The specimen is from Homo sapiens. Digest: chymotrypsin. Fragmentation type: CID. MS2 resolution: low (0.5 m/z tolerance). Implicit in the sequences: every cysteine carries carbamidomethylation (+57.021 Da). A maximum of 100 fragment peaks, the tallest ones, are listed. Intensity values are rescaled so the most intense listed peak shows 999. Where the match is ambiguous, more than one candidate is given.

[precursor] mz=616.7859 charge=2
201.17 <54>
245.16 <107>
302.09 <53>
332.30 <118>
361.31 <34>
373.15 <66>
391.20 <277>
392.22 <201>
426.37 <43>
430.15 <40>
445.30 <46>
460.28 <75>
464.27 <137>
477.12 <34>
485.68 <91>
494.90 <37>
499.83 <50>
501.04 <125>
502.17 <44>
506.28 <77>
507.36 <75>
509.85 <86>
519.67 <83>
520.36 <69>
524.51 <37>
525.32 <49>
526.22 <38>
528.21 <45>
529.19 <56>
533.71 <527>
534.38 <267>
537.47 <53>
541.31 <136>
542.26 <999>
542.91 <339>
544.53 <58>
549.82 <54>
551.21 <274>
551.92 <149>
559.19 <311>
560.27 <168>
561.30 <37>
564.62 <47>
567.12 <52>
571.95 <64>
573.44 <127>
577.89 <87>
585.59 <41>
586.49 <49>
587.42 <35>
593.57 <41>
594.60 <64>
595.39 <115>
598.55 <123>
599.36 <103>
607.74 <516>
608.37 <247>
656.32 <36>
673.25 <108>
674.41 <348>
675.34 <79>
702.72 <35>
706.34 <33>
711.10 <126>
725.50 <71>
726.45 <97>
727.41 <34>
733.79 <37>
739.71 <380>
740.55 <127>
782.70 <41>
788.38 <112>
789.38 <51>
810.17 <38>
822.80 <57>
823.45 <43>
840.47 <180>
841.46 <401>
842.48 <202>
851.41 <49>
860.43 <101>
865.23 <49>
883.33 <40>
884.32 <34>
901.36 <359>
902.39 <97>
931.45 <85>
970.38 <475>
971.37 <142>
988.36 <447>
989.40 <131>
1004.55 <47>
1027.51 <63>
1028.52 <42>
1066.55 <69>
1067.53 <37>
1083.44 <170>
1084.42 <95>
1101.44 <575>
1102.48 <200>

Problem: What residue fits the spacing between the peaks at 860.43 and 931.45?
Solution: The match is alanine (A): gap 71.02, residue mass 71.04.

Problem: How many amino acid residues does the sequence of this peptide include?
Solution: Length: 12 residues.

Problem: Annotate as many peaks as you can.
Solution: {"y2": 245.16, "b3": 302.09, "y3": 332.30, "b4": 373.15, "b5": 430.15, "y4": 445.30, "y5-H2O": 542.26, "b6": 559.19, "y5": 560.27, "y5 isotope": 561.30, "precursor-H2O++": 607.74, "b7": 673.25, "y6": 674.41, "y6 isotope": 675.34, "b8": 788.38, "b8 isotope": 789.38, "y8": 860.43, "b9-H2O": 883.33, "b9": 901.36, "b9 isotope": 902.39, "y9": 931.45, "b10-H2O": 970.38, "b10": 988.36, "b10 isotope": 989.40, "b11-H2O": 1083.44, "b11": 1101.44, "b11 isotope": 1102.48}

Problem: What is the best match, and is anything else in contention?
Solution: DADAGENDLSLL
ID confidence: 0.99

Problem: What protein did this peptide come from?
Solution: Vitamin K-dependent protein Z (PROZ, P22891), residues 254 to 265.

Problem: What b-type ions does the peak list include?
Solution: b3, b4, b5, b6, b7, b8, b9, b10 and b11.

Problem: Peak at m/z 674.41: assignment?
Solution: The peak at m/z 674.41 is assigned to y6, which represents the last 6 residues (NDLSLL), charge 1+.

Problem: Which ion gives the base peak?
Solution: m/z 542.26 is identified as y5-H2O, representing the last 5 residues (DLSLL), charge 1+ after loss of water.